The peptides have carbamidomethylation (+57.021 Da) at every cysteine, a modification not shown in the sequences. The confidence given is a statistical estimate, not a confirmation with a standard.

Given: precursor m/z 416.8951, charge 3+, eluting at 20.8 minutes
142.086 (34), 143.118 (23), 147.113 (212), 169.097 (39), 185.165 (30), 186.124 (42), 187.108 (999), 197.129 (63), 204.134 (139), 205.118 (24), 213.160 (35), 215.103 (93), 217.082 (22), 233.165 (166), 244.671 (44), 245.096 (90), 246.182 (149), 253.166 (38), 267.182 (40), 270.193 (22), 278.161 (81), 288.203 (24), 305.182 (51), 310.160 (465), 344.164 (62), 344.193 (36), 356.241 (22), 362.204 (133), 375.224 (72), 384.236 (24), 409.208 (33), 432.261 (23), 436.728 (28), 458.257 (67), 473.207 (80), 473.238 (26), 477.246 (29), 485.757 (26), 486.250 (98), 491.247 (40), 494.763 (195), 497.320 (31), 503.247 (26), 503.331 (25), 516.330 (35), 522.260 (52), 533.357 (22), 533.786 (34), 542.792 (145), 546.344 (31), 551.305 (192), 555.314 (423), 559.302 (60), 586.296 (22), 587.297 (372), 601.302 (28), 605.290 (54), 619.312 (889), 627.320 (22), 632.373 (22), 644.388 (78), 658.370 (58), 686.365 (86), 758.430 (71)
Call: FIRVQNEGTGK, 99%
Precursor mass error: +1.0 ppm
Intensity explained: 42%
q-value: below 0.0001
Order taken from the database: R3-V4
Fragment ions: y1 = 147.113, y2-H2O = 186.124, y2-NH3 = 187.108, y2 = 204.134, a2 = 233.165, internal IR = 270.193, y3 = 305.182, y4-H2O = 344.193, y4 = 362.204, internal RVQ = 384.236, y5-H2O = 473.238, y9-H2O++ = 485.757, y9-NH3++ = 486.250, y5 = 491.247, y9++ = 494.763, internal IRVQ = 497.320, b4 = 516.330, y10-NH3++ = 542.792, y10++ = 551.305, y6 = 605.290, b5 = 644.388, b6 = 758.430

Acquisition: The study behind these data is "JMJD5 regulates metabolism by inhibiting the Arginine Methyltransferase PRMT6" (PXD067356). Species listed for the study: Homo sapiens and Mus musculus. Enzyme used for proteolysis: trypsin. Acquisition: HCD on Orbitrap Fusion Lumos.